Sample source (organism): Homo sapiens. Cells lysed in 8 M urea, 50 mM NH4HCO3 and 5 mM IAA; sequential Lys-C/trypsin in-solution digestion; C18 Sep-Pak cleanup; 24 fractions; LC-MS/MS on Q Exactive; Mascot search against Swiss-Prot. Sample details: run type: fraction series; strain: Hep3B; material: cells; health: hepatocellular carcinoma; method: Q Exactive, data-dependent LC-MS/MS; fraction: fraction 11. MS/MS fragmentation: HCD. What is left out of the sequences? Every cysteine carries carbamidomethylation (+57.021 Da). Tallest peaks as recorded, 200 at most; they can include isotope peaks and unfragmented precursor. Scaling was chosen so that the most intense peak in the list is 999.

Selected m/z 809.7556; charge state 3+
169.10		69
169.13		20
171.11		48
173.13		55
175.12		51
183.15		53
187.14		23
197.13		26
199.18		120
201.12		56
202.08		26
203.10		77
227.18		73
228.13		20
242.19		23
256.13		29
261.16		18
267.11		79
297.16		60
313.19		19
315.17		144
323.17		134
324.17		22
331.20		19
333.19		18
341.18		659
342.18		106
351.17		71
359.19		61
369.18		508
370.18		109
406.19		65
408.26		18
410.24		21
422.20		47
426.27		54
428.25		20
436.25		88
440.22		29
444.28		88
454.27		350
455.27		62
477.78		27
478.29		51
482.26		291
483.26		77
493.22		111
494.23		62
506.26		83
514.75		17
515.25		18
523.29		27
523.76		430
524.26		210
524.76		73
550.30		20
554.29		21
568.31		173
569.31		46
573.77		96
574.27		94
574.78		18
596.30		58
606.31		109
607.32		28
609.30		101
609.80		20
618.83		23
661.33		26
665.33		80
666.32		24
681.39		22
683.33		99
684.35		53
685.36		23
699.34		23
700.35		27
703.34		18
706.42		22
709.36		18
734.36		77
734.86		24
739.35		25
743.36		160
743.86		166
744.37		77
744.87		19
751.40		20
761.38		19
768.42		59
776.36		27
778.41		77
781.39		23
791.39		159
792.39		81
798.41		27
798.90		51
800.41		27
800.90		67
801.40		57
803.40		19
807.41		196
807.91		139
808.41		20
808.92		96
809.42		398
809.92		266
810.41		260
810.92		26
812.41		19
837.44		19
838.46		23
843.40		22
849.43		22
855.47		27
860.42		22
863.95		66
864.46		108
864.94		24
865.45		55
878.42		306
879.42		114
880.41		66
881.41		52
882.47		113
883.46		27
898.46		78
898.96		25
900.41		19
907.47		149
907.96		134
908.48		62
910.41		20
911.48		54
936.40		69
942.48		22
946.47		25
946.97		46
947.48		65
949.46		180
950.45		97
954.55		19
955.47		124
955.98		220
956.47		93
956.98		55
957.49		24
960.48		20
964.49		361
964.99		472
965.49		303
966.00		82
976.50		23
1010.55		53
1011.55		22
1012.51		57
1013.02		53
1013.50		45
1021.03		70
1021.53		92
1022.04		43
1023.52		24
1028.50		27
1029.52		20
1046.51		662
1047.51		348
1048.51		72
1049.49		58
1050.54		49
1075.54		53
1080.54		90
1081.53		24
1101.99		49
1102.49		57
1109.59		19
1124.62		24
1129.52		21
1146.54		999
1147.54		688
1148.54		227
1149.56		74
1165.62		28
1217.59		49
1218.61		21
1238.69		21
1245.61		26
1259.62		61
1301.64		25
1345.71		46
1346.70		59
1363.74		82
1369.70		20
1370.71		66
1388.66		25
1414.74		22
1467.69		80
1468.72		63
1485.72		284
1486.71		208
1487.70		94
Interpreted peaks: 406.19 y4; 493.22 y5; 606.31 y6; 734.36 y7; 791.39 y8; 878.42 y9; 949.46 y10; 1046.51 y11; 523.76 y11²⁺; 1388.66 y15; 1485.72 y16; 743.36 y16²⁺; 807.41 y17²⁺; 863.95 y18²⁺; 907.47 y19²⁺; 964.49 y20²⁺; 1021.03 y21²⁺; 860.42 y9-H2O; 1028.50 y11-H2O; 514.75 y11-H2O²⁺; 515.25 y11-NH3²⁺; 1467.69 y16-H2O; 798.41 y17-H2O²⁺; 798.90 y17-NH3²⁺; 898.46 y19-H2O²⁺; 955.98 y20-NH3²⁺; 1012.51 y21-NH3²⁺; 369.18 b4-NH3; 482.26 b5-NH3; 596.30 b6-NH3; 683.33 b7-NH3; 1165.62 b12-NH3; 809.42 prec³⁺; 169.10 internal PA; 199.18 internal LI-CO; 202.08 internal NS; 227.18 internal LI; 228.13 internal IN; 242.19 internal LK; 256.13 internal GPT; 297.16 internal INS-H2O; 313.19 internal KPS; 315.17 internal INS; 426.27 internal SLKP; 428.25 internal SLIN; 440.22 internal PSGPT; 554.29 internal PASGQL; 483.26 b5-NH3+i; 494.23 y5+i; 524.26 y11²⁺+i; 524.76 y11²⁺+2i; 607.32 y6+i; 743.86 y16²⁺+i; 744.37 y16²⁺+2i; 744.87 y16²⁺+3i; 792.39 y8+i; 807.91 y17²⁺+i; 808.41 y17²⁺+2i; 864.46 y18²⁺+i; 879.42 y9+i; 898.96 y19-H2O²⁺+i; 907.96 y19²⁺+i; 950.45 y10+i; 964.99 y20²⁺+i; 965.49 y20²⁺+2i; 966.00 y20²⁺+3i; 1013.02 y21-NH3²⁺+i; 1021.53 y21²⁺+i; 1047.51 y11+i; 1048.51 y11+2i; 1486.71 y16+i; 1487.70 y16+2i
Interpretation: QGSLINSLKPSGPTPASGQLSSGDK as its M+1 isotope [uncertain] or Q[+0.9840]GSLINSLKPSGPTPASGQLSSGDK [outside chance]
From protein: Nuclear pore complex protein Nup214 (NUP214, P35658); Position in protein: 1165-1189
Probably mixed in: SLSLHGIEGAFSGSGAK [z=2] - 201.12 b2; 506.26 y6; 781.39 y9; 837.44 b8; 1080.54 y12; 1217.59 y13